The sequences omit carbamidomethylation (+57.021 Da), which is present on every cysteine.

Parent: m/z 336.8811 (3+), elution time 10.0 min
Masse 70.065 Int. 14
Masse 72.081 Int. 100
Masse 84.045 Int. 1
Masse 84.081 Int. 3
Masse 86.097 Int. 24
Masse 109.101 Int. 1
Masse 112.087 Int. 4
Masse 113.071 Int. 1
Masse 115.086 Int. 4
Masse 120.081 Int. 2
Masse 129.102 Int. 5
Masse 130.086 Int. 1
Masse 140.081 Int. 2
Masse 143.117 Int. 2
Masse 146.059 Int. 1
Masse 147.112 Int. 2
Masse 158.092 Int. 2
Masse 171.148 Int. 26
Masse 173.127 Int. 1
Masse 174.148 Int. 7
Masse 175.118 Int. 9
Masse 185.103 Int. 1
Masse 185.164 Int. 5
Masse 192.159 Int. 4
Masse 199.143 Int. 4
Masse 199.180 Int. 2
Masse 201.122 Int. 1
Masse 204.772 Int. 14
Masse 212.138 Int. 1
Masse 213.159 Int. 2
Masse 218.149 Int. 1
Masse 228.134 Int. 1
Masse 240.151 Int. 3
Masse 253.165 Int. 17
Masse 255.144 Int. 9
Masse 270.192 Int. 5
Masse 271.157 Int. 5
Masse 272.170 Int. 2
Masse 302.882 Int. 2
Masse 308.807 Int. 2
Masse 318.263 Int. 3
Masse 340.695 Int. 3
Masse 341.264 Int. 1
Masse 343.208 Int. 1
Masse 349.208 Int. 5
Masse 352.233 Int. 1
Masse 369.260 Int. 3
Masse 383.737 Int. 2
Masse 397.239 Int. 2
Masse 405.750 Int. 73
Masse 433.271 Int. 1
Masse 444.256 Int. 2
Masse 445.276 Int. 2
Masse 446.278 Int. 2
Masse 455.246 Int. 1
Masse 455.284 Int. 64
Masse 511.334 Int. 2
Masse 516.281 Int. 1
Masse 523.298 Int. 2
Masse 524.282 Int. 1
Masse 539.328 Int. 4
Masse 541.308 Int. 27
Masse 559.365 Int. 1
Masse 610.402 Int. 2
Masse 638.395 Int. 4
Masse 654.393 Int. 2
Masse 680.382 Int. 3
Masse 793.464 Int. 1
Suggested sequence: VVLRPTAPR
How sure: high, 99%
Alternatives: none found
PTMs: none
Precursor mass error: -2.5 ppm
Explained intensity: 78%
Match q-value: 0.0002
Protein: Complement C4-B (C4b, P01029)
Protein's organism: Mus musculus
Neutral mass: 1007.621 Da
Fragment ions:
70.07 immonium P
72.08 immonium V
86.10 immonium L/I
112.09 immonium R-NH3
158.09 y1-NH3
171.15 a2
175.12 y1
185.16 int VL-CO
199.14 b2
213.16 int VL
255.14 y2-NH3
270.19 int LR
271.16 y5 2+
272.17 y2
340.70 y6-NH3 2+
343.21 y3
349.21 y6 2+
369.26 int VLR
397.24 y7-NH3 2+
405.75 y7 2+
444.26 y4
446.28 y8-H2O 2+
455.28 y8 2+
523.30 y5-H2O
524.28 y5-NH3
541.31 y5
680.38 y6-NH3
793.46 y7-NH3

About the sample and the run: The analysed material came from Mus musculus. Conditions of this sample: genotype: wild type; treatment: anti-MCCA antibody pull-down. The protease here was trypsin. The measurements used Q Exactive as the mass spectrometer and HCD for fragmentation.